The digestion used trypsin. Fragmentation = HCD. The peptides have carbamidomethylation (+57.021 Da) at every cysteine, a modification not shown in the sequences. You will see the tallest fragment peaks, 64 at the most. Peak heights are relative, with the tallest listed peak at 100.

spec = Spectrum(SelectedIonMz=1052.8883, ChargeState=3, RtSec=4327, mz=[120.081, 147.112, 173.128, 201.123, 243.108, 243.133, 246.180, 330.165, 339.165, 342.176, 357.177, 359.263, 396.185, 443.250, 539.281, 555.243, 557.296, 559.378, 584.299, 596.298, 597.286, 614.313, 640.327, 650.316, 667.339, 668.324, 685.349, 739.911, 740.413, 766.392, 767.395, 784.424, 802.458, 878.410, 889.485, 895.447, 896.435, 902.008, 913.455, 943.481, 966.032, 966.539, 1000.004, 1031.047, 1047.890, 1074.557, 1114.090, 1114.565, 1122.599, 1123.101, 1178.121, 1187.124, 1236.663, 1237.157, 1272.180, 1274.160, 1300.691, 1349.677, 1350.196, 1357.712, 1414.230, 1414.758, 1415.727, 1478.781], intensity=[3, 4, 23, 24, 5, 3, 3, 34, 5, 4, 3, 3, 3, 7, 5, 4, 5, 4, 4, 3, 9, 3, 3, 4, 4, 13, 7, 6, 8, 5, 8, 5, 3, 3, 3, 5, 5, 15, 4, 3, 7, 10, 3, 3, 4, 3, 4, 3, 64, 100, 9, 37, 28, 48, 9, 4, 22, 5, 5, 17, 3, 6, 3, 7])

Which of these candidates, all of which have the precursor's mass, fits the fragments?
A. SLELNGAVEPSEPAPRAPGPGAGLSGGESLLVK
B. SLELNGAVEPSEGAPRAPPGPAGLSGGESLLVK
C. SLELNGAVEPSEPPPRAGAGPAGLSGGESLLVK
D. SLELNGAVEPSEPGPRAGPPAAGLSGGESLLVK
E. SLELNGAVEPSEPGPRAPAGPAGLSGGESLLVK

SLELNGAVEPSEGAPRAPPGPAGLSGGESLLVK (B). Matches (b and y ions) = 24 for A, 26 for B, 24 for C, 24 for D and 24 for E.

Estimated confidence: 99%
Marked peaks:
147.112  y1
246.180  y2
359.263  y3
559.378  y5
802.458  y8
889.485  y9
739.911  y16++
902.008  y19++
966.032  y21++
1122.599  y24++
1187.124  y25++
1236.663  y26++
1272.180  y27++
1300.691  y28++
1357.712  y29++
1414.230  y30++
1478.781  y31++
201.123  b2
330.165  b3
443.250  b4
557.296  b5
614.313  b6
685.349  b7
784.424  b8
913.455  b9
1178.121  b25++
1114.090  y24-NH3++
539.281  b5-H2O
596.298  b6-H2O
597.286  b6-NH3
667.339  b7-H2O
668.324  b7-NH3
767.395  b8-NH3
895.447  b9-H2O
896.435  b9-NH3
173.128  a2
243.108  internal-NGA
243.133  internal-LE
339.165  internal-ELN-H2O
342.176  internal-NGAV
357.177  internal-ELN
740.413  y16++ iso1
966.539  y21++ iso1
1123.101  y24++ iso1
1237.157  y26++ iso1